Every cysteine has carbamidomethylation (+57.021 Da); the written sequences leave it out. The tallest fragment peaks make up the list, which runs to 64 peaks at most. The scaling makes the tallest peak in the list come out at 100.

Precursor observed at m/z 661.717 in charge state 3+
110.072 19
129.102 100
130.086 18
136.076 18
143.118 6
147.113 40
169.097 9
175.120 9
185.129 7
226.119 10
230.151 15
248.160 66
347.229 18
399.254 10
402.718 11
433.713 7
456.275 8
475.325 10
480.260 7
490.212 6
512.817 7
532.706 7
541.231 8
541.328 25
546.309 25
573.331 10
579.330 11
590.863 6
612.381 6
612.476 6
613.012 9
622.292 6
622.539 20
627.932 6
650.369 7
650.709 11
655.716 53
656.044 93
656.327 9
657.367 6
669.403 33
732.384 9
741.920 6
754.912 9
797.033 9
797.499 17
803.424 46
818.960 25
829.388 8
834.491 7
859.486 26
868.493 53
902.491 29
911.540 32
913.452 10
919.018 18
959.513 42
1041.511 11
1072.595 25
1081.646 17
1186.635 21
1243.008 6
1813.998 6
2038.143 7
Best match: ALRYPMAVGLNKGHKVTK, probability 0.99
Elemental formula: C89H151N27O22S
Theoretical neutral mass: 1982.1248 Da
From protein: Large ribosomal subunit protein eL36 (RPL36, Q9Y3U8)
Protein positions: 2-19
Protein's organism: Homo sapiens
Fragment assignments: 110.072: Imm-H, 129.102: y1-H2O, 130.086: y1-NH3, 136.076: Imm-Y, 147.113: y1, 185.129: b2, 230.151: y2-H2O, 248.160: y2, 347.229: y3, 399.254: y7++, 456.275: y8++, 475.325: y4, 480.260: b9++, 512.817: y9++, 541.328: y10++, 590.863: y11++, 612.381: y5, 655.716: parent-H2O+++, 656.044: parent-NH3+++, 669.403: y6, 732.384: b6, 754.912: b14++, 797.499: y7, 803.424: b7, 818.960: b15++, 859.486: b16-H2O++, 868.493: b16++, 902.491: b8, 911.540: y8, 919.018: b17++, 959.513: b9, 1072.595: b10, 1081.646: y10, 1186.635: b11

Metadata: The sample was taken from Homo sapiens. Protease used: trypsin. These are HCD spectra.